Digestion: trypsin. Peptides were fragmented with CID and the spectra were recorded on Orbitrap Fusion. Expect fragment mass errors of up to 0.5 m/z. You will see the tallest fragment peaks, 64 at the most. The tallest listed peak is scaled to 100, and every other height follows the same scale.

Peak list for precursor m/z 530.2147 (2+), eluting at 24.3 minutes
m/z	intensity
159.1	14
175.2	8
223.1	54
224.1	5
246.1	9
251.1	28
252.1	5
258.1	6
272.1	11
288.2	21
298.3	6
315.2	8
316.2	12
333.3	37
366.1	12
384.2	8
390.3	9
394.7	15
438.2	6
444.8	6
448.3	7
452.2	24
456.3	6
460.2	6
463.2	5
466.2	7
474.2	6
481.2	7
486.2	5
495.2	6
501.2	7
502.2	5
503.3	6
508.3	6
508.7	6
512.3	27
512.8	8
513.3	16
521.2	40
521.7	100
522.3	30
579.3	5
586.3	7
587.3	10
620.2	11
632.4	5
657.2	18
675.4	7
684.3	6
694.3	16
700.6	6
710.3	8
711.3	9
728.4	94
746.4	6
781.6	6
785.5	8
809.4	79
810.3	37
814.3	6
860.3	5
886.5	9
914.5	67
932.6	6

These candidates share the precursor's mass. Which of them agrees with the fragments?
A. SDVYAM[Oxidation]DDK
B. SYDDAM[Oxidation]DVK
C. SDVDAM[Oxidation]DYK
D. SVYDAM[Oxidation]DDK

B, sequence SYDDAM[Oxidation]DVK.

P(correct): 99%
Ion assignments:
| m/z | ion |
|---|---|
| 223.1 | a2 |
| 246.1 | y2 |
| 251.1 | b2 |
| 366.1 | b3 |
| 463.2 | b4-H2O |
| 481.2 | b4 |
| 508.3 | y4 |
| 521.2 | p-H2O 2+ |
| 579.3 | y5 |
| 694.3 | y6 |
| 809.4 | y7 |
| 810.3 | y7 M+1 |
| 814.3 | b7 |